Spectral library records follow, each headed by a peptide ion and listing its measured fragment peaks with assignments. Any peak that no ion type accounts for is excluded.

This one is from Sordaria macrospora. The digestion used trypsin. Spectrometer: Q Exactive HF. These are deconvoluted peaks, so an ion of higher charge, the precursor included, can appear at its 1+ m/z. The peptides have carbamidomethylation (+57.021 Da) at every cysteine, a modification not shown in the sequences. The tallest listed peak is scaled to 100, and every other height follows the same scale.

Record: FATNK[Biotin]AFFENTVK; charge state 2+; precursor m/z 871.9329
120.08	100	Imm-F
129.10	27	y1-H2O
130.09	23	y1-NH3
147.11	43	y1
155.08	3	int AT-H2O
173.09	4	int AT
173.13	2	int TV-CO
191.12	36	a2
198.09	7	int TN-H2O
201.12	4	int TV
216.10	13	int TN
219.11	33	b2
228.17	3	y2-H2O
246.18	19	y2
277.12	3	int FE
302.15	5	b3-H2O
320.16	7	b3
347.23	16	y3
416.19	2	b4-H2O
426.21	8	int K[Biotin]A
444.25	3	y4-NH3
461.28	20	y4
469.22	12	int NK[Biotin]
495.24	3	b7-NH3²⁺
540.26	8	int NK[Biotin]A
552.26	4	int TNK[Biotin]-H2O
570.27	17	int TNK[Biotin]
573.29	8	y5-NH3
590.32	21	y5
641.31	8	int ATNK[Biotin]
712.35	2	y10²⁺
737.38	34	y6
770.36	4	b5-H2O
771.36	8	b5-NH3
788.37	14	b5
841.41	3	b6-H2O
884.45	50	y7
955.49	37	y8
1309.65	9	y9
1423.70	3	y10
Probability correct: 90%